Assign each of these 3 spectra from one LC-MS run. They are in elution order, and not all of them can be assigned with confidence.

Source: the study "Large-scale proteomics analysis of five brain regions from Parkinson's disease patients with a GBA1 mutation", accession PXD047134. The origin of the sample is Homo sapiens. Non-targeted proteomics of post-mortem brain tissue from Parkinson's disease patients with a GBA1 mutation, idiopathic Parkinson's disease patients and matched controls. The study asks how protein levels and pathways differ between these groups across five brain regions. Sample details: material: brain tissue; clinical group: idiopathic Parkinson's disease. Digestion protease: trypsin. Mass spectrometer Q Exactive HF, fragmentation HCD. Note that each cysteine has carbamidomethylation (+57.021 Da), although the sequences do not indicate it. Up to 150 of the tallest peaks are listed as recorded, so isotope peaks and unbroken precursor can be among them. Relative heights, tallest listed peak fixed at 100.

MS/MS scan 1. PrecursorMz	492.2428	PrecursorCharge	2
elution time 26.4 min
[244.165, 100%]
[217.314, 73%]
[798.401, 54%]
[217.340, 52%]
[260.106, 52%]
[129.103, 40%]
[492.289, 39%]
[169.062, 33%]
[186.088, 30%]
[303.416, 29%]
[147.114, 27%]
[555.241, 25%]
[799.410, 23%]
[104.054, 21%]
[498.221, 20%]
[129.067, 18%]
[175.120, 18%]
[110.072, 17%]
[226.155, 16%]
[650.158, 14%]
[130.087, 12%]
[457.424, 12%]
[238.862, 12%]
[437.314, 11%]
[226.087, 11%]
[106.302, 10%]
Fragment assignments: none
Potential peptides: unknown

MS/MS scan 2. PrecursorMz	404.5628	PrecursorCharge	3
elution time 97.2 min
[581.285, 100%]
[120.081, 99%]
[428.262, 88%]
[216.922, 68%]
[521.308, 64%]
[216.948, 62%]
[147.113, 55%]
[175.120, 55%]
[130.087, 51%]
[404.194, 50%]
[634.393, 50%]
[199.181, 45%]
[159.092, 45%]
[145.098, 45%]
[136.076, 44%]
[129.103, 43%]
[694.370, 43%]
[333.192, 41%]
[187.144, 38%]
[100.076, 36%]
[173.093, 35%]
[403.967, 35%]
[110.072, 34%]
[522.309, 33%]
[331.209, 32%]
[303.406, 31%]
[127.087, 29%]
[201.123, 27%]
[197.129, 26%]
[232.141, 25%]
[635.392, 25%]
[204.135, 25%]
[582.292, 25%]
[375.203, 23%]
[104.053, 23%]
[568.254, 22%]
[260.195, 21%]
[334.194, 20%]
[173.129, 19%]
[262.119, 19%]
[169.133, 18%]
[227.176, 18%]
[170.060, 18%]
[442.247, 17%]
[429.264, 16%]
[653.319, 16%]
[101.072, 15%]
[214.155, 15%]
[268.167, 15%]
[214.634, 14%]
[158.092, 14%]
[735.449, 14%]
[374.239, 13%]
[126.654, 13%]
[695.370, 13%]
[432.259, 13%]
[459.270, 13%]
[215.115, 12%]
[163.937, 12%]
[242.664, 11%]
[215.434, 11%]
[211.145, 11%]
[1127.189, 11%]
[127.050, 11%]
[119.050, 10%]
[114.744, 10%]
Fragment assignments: none
Potential peptides: no reliable match

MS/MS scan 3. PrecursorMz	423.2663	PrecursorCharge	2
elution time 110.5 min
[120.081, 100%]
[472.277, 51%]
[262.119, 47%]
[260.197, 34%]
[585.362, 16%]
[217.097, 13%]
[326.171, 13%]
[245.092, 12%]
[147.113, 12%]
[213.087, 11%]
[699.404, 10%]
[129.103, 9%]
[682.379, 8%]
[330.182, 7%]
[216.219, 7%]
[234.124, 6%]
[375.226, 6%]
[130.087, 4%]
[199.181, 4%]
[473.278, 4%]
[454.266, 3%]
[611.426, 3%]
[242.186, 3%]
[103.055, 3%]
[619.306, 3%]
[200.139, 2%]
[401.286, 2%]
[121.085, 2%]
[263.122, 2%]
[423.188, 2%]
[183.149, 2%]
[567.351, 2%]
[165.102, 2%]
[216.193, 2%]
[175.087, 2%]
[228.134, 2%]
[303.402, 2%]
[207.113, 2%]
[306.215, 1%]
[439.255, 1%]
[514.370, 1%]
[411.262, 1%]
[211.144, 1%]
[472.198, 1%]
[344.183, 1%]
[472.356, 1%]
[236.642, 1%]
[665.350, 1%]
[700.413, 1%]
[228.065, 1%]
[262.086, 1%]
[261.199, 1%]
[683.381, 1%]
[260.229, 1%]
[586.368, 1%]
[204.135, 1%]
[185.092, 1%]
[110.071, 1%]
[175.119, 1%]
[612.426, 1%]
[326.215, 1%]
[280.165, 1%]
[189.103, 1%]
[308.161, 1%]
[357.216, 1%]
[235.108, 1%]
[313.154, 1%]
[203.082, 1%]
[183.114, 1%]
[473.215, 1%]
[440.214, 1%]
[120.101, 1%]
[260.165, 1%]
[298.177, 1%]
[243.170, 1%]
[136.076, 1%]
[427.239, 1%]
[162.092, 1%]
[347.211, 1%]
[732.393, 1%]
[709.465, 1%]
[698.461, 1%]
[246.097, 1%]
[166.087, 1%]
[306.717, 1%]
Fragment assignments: none
Potential peptides: not identified